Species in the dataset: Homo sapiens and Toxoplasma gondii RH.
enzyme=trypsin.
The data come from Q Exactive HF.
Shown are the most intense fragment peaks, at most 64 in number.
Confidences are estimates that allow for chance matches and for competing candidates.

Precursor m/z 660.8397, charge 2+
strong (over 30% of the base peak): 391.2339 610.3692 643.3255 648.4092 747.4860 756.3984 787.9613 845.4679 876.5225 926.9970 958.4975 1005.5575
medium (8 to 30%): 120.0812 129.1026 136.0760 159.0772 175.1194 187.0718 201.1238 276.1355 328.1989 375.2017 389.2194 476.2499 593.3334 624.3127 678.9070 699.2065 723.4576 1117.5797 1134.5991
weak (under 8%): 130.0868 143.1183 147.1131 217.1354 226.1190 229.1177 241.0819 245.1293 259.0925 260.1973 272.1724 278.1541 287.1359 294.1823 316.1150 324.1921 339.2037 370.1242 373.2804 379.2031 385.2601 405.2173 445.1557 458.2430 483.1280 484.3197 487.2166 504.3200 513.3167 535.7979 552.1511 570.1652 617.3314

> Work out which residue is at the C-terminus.
Residue: lysine (K).

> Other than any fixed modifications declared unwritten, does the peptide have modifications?
Modifications to report: none.

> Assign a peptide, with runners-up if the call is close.
DAEEEVFQLLK (confidence 99%)

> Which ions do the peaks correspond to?
Imm-F 120.0812, y1-H2O 129.1026, y1-NH3 130.0868, y1 147.1131, a2 159.0772, b2 187.0718, y2 260.1973, b3 316.1150, y3 373.2804, int(VFQ) 375.2017, int(FQL) 389.2194, b4 445.1557, y4-NH3 484.3197, y5 648.4092, y6 747.4860, y7 876.5225, y8 1005.5575, y9-NH3 1117.5797, y9 1134.5991

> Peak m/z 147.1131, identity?
The peak at m/z 147.1131 is y1: the last residue (K), charge 1+.

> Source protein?
RAP domain-containing protein (TGVEG_273885, V4ZLX5, Toxoplasma gondii), residues 669 to 679 (not unique: other genes encoding it, 1).

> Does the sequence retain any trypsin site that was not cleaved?
It has none.